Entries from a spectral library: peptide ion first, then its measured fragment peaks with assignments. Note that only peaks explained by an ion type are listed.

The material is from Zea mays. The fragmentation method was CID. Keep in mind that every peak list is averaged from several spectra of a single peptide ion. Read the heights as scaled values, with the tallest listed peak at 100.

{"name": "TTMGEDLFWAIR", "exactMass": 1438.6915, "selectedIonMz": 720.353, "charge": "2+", "masses": [316.1259,359.2333,391.1546,433.1330,545.3121,619.2980,635.2253,692.3772,711.3389,805.4619,920.4866,1049.5291,1106.5500,1237.5891], "heights": [13,26,8,16,54,31,13,75,15,44,66,28,100,48], "label": ["b(3)-H2O","y(3)","b(4)","internal-MGED","y(4)","y(10)(2+)","b(6)","y(5)","parent-H2O(2+)","y(6)","y(7)","y(8)","y(9)","y(10)"]}
Estimated probability: 99%

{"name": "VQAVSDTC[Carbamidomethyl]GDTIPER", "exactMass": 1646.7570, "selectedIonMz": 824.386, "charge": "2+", "masses": [299.1653,304.1568,370.2392,398.2313,401.2013,467.2530,710.8217,918.3887,1048.4489,1163.4919,1250.4905], "heights": [88,56,48,100,42,33,44,38,34,46,68], "label": ["b(3)","y(2)","a(4)","b(4)","y(3)","b(5)-H2O","y(13)(2+)","b(9)","y(9)","y(10)","y(11)"]}
Estimated probability: 99%